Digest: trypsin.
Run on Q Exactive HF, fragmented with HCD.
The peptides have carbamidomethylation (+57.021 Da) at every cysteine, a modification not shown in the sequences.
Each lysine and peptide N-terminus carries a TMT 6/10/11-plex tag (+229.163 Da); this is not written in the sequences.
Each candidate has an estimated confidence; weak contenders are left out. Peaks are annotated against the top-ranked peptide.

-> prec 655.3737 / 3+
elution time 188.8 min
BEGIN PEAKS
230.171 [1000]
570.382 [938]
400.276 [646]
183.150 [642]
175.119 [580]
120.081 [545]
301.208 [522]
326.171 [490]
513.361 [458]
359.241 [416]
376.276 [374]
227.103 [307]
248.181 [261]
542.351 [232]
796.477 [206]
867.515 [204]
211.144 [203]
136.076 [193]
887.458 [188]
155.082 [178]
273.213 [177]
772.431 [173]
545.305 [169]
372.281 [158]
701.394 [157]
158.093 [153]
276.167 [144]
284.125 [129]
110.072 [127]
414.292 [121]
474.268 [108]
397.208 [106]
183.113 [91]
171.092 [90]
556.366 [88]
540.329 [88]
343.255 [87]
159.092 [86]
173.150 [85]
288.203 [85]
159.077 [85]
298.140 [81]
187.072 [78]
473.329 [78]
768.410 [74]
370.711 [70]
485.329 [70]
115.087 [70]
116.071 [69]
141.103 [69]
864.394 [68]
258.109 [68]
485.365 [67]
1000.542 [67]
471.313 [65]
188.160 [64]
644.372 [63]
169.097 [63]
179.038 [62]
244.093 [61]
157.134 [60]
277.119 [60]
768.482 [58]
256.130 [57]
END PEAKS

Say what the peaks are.
175.12 -> y1 +R | 288.20 -> y2 +L | 359.24 -> y3 +A | 474.27 -> y4 +D | 545.31 -> y5 +A | 644.37 -> y6 +V | 701.39 -> y7 +G | 772.43 -> y8 +A | 887.46 -> y9 +D | 1000.54 -> y10 +L | 301.21 -> b1 +A | 400.28 -> b2 +V | 513.36 -> b3 +I | 570.38 -> b4 +G | 796.48 -> b6 +PE | 867.52 -> b7 +A | 158.09 -> y1-NH3 | 273.21 -> a1 | 372.28 -> a2 | 485.37 -> a3 | 768.48 -> a6 | 141.10 -> internal AP-CO | 155.08 -> internal GP | 159.08 -> internal DA-CO | 169.10 -> internal AP | 183.15 -> internal PL-CO | 187.07 -> internal DA | 211.14 -> internal PL | 227.10 -> internal PE | 244.09 -> internal DAG | 258.11 -> internal ADA | 284.13 -> internal GPE | 298.14 -> internal PEA | 326.17 -> internal PLD | 397.21 -> internal IGPE | 230.17 -> cleaved tag

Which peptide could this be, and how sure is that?
AVIGPEAPLDAGVADALR (very high, 99%)

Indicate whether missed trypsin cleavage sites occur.
None.